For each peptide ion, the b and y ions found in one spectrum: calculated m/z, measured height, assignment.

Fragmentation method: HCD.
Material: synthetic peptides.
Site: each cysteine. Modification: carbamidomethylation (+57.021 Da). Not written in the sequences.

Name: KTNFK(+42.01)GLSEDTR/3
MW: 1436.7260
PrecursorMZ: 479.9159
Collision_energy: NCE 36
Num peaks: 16
175.119 13 y1
230.150 2 b2
276.167 100 y2
331.187 2 b5^2+
344.193 3 b3
359.698 1 b6^2+
391.194 19 y3
474.243 4 y8^2+
491.261 8 b4
520.236 13 y4
607.268 61 y5
661.367 4 b5
718.388 19 b6
720.352 6 y6
777.374 26 y7
831.472 2 b7

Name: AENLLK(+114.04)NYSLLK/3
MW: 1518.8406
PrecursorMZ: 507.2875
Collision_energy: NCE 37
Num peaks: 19
147.113 83 y1
201.087 100 b2
260.197 73 y2
315.130 99 b3
369.213 1 y6^2+
373.281 28 y3
428.214 33 b4
460.313 91 y4
490.282 15 y7^2+
541.298 8 b5
546.824 11 y8^2+
574.291 3 b9^2+
603.366 9 y9^2+
623.376 55 y5
737.419 91 y6
783.436 4 b6
979.557 38 y7
1092.641 20 y8
1205.725 3 y9

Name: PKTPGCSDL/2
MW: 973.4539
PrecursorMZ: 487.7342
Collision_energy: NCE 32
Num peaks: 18
132.102 65 y1
226.155 61 b2
247.129 31 y2
321.157 13 b6^2+
327.203 40 b3
334.161 8 y3
364.673 12 b7^2+
422.187 100 b8^2+
424.255 2 b4
481.277 5 b5
494.192 6 y4
551.213 3 y5
641.308 13 b6
648.266 59 y6
728.340 12 b7
749.313 23 y7
843.367 40 b8
877.408 39 y8

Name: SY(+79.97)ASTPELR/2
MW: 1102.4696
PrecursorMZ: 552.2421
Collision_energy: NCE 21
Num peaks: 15
175.119 5 y1
288.203 13 y2
331.069 70 b2
402.106 43 b3
417.246 2 y3
489.138 16 b4
508.726 3 y8^2+
514.298 100 y4
590.186 16 b5
615.346 28 y5
702.378 43 y6
773.415 77 y7
816.281 4 b7
929.365 2 b8
1016.445 3 y8

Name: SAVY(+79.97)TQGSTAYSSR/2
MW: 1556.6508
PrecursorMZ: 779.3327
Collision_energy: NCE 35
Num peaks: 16
159.076 32 b2
175.119 11 y1
258.145 30 b3
262.151 9 y2
349.183 20 y3
501.174 13 b4
512.246 20 y4
583.283 18 y5
684.331 20 y6
730.281 1 b6
771.363 22 y7
828.385 100 y8
956.443 50 y9
1057.491 85 y10
1300.521 35 y11
1399.589 3 y12

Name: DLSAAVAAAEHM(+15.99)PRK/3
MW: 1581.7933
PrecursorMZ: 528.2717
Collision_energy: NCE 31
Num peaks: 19
147.113 3 y1
229.118 33 b2
316.150 8 b3
387.187 2 b4
400.267 7 y3
442.724 3 y7^2+
458.225 3 b5
478.243 14 y8^2+
513.761 25 y9^2+
547.302 4 y4
563.295 25 y10^2+
598.814 37 y11^2+
634.332 28 y12^2+
677.848 100 y13^2+
684.361 8 y5
813.404 4 y6
884.441 6 y7
955.478 7 y8
1026.515 7 y9